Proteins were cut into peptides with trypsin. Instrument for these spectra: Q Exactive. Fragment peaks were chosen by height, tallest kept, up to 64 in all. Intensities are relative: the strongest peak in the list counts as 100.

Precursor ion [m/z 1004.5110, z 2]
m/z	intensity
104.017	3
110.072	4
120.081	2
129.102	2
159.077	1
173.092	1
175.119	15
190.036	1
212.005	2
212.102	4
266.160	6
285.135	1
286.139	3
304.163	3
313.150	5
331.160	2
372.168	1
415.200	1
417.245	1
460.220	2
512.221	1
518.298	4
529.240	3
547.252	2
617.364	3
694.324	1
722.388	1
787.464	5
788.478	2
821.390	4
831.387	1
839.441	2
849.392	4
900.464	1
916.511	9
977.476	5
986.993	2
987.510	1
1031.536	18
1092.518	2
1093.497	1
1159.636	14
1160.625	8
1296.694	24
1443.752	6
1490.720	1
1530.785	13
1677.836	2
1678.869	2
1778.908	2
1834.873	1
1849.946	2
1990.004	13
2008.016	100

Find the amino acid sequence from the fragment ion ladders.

At charge 2+, a precursor m/z of 1004.5110 gives a neutral mass of 2007.007 Da.

In the y series, reading runs from the C-terminus and begins at water plus a proton (19.018):
y1 175.119: +156.101 = R
y2 304.163: +129.044 = E
y3 417.245: +113.082 = L/I
y4 518.298: +101.053 = T
y5 617.364: +99.066 = V
y7 787.464: +170.100 = a mass that would fit A + V, or G + L/I
y8 916.511: +129.047 = E
y9 1031.536: +115.025 = D
y10 1159.636: +128.100 = K
y11 1296.694: +137.058 = H
y12 1443.752: +147.058 = F
y13 1530.785: +87.033 = S
y14 1677.836: +147.051 = F
Subtracting the last y ion from MH+: 330.18 = an open gap

b series, N-terminal residue first, counted from a proton (1.007):
b2 159.077: +158.070 = a mass that would fit A + S, or G + T
b4 331.160: +172.083 = a mass that would fit A + T
b ion 849.392: +518.232 = an open gap
b ion 977.476: +128.084 = K
b ion 1092.518: +115.042 = D
b ion 1490.720: +398.202 = an open gap

Combined: {158.070}{172.083}FSFHKDE{170.100}VTLER. These steps give only the mass of each gap. L stands for leucine or isoleucine, which have the same mass.

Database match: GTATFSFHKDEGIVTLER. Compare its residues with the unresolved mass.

GT accounts for the 158.070 gap (calc. 158.069).
AT accounts for the 172.083 gap (calc. 172.085).
GI accounts for the 170.100 gap (calc. 170.106).
Peptide mass: 2007.006 Da (calculated).

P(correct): 0.99
Peak assignments:
  110.072 H immonium
  120.081 F immonium
  159.077 b2
  173.092 internal-TA
  175.119 y1
  212.102 b3-H2O
  266.160 internal-HK
  285.135 internal-FH
  304.163 y2
  313.150 b4-H2O
  331.160 b4
  372.168 internal-SFH
  417.245 y3
  460.220 b5-H2O
  518.298 y4
  547.252 b6-H2O
  617.364 y5
  694.324 b7-H2O
  722.388 y12 2+
  787.464 y7
  821.390 a8
  831.387 b8-H2O
  839.441 y14 2+
  849.392 b8
  916.511 y8
  977.476 b9
  1031.536 y9
  1092.518 b10
  1159.636 y10
  1296.694 y11
  1443.752 y12
  1490.720 b14
  1530.785 y13
  1677.836 y14
  1778.908 y15
  1849.946 y16
  2008.016 precursor